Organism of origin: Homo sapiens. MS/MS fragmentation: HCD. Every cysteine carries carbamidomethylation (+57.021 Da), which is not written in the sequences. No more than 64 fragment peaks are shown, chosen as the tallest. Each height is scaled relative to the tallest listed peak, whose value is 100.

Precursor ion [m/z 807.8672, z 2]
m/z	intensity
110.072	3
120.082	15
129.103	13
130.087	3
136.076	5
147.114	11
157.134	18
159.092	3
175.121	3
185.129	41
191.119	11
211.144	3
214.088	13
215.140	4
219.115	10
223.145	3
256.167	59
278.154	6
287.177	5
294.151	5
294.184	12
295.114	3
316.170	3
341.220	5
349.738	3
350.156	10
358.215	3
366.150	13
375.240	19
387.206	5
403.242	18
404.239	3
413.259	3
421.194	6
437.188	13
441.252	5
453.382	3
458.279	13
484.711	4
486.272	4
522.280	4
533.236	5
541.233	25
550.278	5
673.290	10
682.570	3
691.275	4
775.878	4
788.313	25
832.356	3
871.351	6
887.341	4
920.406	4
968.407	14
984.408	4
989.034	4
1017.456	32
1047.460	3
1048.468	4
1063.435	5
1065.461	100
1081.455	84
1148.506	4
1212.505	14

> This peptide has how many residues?
A total of 14 residues.

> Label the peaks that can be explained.
| m/z | ion |
|---|---|
| 147.11 | y_1 +K |
| 278.15 | y_2 +M |
| 871.35 | y_7 |
| 968.41 | y_8 +P |
| 484.71 | y_8++ |
| 1065.46 | y_9 +P |
| 533.24 | y_9++ |
| 1212.51 | y_10 +M[+15.9949] |
| 185.13 | b_2 +AL |
| 256.17 | b_3 +A |
| 403.24 | b_4 +F |
| 550.28 | b_5 +M[+15.9949] |
| 129.10 | y_1-H2O |
| 130.09 | y_1-NH3 |
| 1047.46 | y_9-H2O |
| 1148.51 | y_10-CH4SO |
| 486.27 | b_5-CH4SO |
| 157.13 | a_2 |
| 375.24 | a_4 |
| 522.28 | a_5 |
| 191.12 | internal AF-CO |
| 219.12 | internal AF |
| 295.11 | internal FM[+15.9949] |
| 366.15 | internal AFM[+15.9949] |
| 673.29 | internal PPGYEE |
| 120.08 | immonium F |
| 136.08 | immonium Y |
| 1048.47 | y_9-H2O isotope |

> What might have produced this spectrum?
ALAFM[+15.9949]PPGYEEDMK [98%]

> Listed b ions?
b2, b3, b4 and b5.

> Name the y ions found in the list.
y1, y2, y7, y8, y9 and y10.